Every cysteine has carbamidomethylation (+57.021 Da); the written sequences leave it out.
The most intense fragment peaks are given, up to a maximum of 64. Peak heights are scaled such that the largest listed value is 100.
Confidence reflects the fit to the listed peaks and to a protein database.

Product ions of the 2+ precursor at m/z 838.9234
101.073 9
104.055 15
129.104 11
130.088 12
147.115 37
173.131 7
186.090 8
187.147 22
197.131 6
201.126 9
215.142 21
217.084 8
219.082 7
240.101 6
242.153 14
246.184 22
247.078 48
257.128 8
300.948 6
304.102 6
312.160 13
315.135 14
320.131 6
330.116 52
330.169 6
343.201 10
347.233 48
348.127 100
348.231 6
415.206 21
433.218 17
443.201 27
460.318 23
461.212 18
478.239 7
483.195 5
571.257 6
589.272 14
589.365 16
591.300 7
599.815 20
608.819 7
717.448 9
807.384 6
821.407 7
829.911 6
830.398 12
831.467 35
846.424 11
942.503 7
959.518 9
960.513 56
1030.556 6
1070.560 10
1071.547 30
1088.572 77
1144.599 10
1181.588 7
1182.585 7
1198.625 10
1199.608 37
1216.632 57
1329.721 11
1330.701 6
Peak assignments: 147.115 y1, 246.184 y2, 347.233 y3, 460.318 y4, 589.365 y5, 831.467 y7, 960.513 y8, 1088.572 y9, 1216.632 y10, 608.819 y10++, 1329.721 y11, 247.078 b2, 348.127 b3, 461.212 b4, 589.272 b5, 129.104 y1-H2O, 130.088 y1-NH3, 942.503 y8-H2O, 1070.560 y9-H2O, 1071.547 y9-NH3, 1198.625 y10-H2O, 1199.608 y10-NH3, 599.815 y10-H2O++, 330.116 b3-H2O, 443.201 b4-H2O, 571.257 b5-H2O, 219.082 a2, 320.131 a3, 433.218 a4, 829.911 p-H2O++, 173.131 internal TV-CO, 187.147 internal TL-CO, 197.131 internal TL-H2O, 201.126 internal TV, 215.142 internal TL, 217.084 internal DT, 242.153 internal LQ, 257.128 internal QQ, 312.160 internal DTL-H2O, 330.169 internal DTL, 343.201 internal TLQ, 101.073 imm. Q, 104.055 imm. M
Ranking:
  MDTLQQENQELTVK: almost certain
Mods: none
Elemental formula: C69H117N19O27S
Source protein: Peptidoglycan DD-metalloendopeptidase family protein (RAK27_03145, A0AAW9JQR9)
Position in protein: 83-96
Observed mass: 1675.832 Da

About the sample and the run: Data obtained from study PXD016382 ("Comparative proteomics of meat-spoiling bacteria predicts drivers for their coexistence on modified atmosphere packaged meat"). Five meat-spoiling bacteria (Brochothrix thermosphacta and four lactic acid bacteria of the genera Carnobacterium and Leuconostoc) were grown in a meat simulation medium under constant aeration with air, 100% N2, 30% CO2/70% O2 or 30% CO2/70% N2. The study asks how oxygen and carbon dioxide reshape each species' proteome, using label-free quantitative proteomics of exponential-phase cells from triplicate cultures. Sample conditions: material: bacterial cells; medium: meat simulation medium; time: exponential growth phase. The digestion used trypsin. Mass spectrometer Q Exactive HF-X, fragmentation HCD.